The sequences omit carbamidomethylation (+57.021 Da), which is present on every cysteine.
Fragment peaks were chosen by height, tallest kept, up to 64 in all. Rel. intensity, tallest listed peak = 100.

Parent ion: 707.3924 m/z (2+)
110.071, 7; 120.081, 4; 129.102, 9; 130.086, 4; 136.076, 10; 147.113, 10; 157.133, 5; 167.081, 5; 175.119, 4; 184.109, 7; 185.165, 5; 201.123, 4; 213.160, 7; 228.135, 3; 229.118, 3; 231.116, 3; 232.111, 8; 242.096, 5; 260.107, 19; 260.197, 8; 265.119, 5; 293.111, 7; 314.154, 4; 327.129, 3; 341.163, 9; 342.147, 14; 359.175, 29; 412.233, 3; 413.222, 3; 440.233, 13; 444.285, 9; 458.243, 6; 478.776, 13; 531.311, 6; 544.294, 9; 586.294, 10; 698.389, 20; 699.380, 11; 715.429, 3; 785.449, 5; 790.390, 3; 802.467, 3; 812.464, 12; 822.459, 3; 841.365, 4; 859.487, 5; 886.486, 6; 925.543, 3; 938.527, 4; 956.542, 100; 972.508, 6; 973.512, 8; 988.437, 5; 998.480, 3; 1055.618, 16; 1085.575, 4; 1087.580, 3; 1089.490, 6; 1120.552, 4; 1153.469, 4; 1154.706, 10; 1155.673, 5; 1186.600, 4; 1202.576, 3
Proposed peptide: QMVVPGSLASPSLK (confidence 0.99)
Molecular formula: C62H108N16O19S
Theoretical neutral mass: 1412.7697 Da
Precursor mass error: +0.4 ppm
Matched intensity: 60%
Bonds covered: 10 of 13
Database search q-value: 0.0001
Order taken from the database: Q1-M2, L8-A9, P11-S12
Annotated peaks:
110.071, 7 (none); 120.081, 4 (none); 129.102, 9 (y1-H2O); 130.086, 4 (y1-NH3); 136.076, 10 (none); 147.113, 10 (y1); 157.133, 5 (none); 167.081, 5 (none); 175.119, 4 (none); 184.109, 7 (none); 185.165, 5 (none); 201.123, 4 (internal-SL); 213.160, 7 (none); 228.135, 3 (none); 229.118, 3 (none); 231.116, 3 (internal-MV); 232.111, 8 (a2); 242.096, 5 (b2-H2O); 260.107, 19 (b2); 260.197, 8 (y2); 265.119, 5 (none); 293.111, 7 (none); 314.154, 4 (none); 327.129, 3 (none); 341.163, 9 (b3-H2O); 342.147, 14 (b3-NH3); 359.175, 29 (b3); 412.233, 3 (none); 413.222, 3 (none); 440.233, 13 (b4-H2O); 444.285, 9 (y4); 458.243, 6 (b4); 478.776, 13 (y10^2+); 531.311, 6 (y5); 544.294, 9 (none); 586.294, 10 (none); 698.389, 20 (precursor-H2O^2+); 699.380, 11 (none); 715.429, 3 (y7); 785.449, 5 (y8-NH3); 790.390, 3 (none); 802.467, 3 (y8); 812.464, 12 (none); 822.459, 3 (none); 841.365, 4 (none); 859.487, 5 (y9); 886.486, 6 (none); 925.543, 3 (none); 938.527, 4 (y10-H2O); 956.542, 100 (y10); 972.508, 6 (none); 973.512, 8 (none); 988.437, 5 (none); 998.480, 3 (none); 1055.618, 16 (y11); 1085.575, 4 (none); 1087.580, 3 (none); 1089.490, 6 (none); 1120.552, 4 (none); 1153.469, 4 (none); 1154.706, 10 (none); 1155.673, 5 (none); 1186.600, 4 (none); 1202.576, 3 (none)
Probably mixed in: AGVTCIILPAENR [z=2] - y1 175.119, b3 228.135, y5 586.294, y6 699.380, y7 812.464, y8 925.543, y9 1085.575

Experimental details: Sampled organism(s): Mus musculus. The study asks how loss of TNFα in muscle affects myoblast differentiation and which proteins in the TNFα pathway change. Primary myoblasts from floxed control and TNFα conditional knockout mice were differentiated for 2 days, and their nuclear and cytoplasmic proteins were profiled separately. Sample details: material: primary myoblasts; genotype: floxed control (Tnf flox); time: 2 days differentiation; extract: cytoplasmic protein fraction. Proteolysis was carried out with trypsin. Instrument and fragmentation method: Orbitrap Exploris 480, HCD.